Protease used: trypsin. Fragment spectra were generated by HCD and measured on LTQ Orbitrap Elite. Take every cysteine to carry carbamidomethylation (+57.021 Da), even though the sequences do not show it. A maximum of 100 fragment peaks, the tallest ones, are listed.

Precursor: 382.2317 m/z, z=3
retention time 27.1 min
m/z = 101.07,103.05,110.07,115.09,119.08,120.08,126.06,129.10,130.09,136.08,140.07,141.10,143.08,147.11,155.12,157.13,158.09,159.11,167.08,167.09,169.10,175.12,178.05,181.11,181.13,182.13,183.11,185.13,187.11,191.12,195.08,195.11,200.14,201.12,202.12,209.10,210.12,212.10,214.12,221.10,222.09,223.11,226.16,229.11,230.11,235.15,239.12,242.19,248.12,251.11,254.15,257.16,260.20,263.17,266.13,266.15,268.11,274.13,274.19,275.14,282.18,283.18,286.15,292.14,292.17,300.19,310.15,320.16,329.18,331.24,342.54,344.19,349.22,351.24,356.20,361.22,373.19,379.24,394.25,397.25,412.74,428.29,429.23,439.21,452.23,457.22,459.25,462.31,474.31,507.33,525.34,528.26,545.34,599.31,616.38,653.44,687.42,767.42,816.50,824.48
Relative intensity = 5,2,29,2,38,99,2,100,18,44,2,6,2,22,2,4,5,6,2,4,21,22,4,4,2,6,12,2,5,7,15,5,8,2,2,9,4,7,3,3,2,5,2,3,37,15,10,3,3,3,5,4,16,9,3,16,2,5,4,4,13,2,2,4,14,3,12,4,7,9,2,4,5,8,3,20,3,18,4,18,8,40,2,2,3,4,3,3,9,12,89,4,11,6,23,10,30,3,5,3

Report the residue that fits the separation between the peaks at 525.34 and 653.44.
That is a gap of 128.10, so it matches lysine (K) (residue mass 128.09).

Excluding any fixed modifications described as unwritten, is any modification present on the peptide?
No, none.

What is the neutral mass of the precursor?
Take the m/z, subtract 1.00728, multiply what remains by 3, and you get 1143.673 Da.

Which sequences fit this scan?
* TQVYKPPALK [99%]

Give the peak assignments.
147.11 (y1); 260.20 (y2); 331.24 (y3); 428.29 (y4); 525.34 (y5); 263.17 (y5^2); 653.44 (y6); 816.50 (y7); 230.11 (b2); 329.18 (b3); 129.10 (y1-18); 130.09 (y1-17); 242.19 (y2-18); 212.10 (b2-18); 202.12 (a2); 266.15 (int PPA); 282.18 (int PAL); 379.24 (int PPAL); 394.25 (int KPPA); 101.07 (imm Q); 136.08 (imm Y)
Probable co-eluting peptide: FATHAAALSVR (3+, m/z 381.88): 175.12 (y1); 274.19 (y2); 320.16 (b3); 361.22 (y3); 457.22 (b4); 474.31 (y4); 528.26 (b5); 545.34 (y5); 616.38 (y6); 687.42 (y7); 824.48 (y8)